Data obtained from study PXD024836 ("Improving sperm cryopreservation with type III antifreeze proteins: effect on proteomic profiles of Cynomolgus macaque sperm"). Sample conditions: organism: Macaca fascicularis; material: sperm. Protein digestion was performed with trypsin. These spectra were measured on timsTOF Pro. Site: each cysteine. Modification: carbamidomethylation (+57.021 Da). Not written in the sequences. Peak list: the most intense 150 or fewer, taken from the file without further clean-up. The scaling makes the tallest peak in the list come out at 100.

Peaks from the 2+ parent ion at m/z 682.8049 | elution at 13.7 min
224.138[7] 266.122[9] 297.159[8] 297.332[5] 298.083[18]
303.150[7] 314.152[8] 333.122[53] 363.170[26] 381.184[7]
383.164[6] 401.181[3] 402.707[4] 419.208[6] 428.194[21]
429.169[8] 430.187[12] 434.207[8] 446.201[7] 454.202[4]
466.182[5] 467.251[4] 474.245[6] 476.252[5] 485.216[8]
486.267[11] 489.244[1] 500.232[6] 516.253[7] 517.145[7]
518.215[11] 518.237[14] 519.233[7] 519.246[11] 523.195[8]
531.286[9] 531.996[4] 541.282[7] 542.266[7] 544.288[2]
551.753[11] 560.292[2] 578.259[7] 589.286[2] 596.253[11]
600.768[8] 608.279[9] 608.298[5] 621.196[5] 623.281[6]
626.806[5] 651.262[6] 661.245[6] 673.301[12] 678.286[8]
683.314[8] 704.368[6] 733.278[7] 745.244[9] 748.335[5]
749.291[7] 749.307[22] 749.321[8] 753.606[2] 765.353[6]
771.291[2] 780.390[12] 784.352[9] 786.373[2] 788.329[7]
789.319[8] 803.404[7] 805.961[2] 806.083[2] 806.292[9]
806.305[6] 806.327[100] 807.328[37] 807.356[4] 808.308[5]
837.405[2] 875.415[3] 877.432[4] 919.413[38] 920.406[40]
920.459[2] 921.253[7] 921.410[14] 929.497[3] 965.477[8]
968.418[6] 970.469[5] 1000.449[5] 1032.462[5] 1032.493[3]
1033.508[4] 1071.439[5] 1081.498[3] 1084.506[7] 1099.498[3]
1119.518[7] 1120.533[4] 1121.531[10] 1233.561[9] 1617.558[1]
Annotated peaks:
518.237: y4
589.286: y5 +A
749.321: y6 +C
806.327: y7 +G
919.413: y8 +L
1032.493: y9 +L
1119.518: y10 +S
1233.561: y11 +N
333.122: b3 +MNS
446.201: b4 +L
1081.498: b10
266.122: y2-H2O
500.232: y4-H2O
789.319: y7-NH3
551.753: y10-NH3++
608.279: y11-H2O++
428.194: b4-H2O
429.169: b4-NH3
541.282: b5-H2O
542.266: b5-NH3
434.207: internal-APHQ
466.182: internal-CAPH
807.328: y7 isotope
Proposed sequence: MNSLLGCAPHQH, probability 0.99
Modified residues: only the fixed ones
Monoisotopic mass: 1363.6125 Da
Intensity explained: 39%
Bond coverage: 9 of 11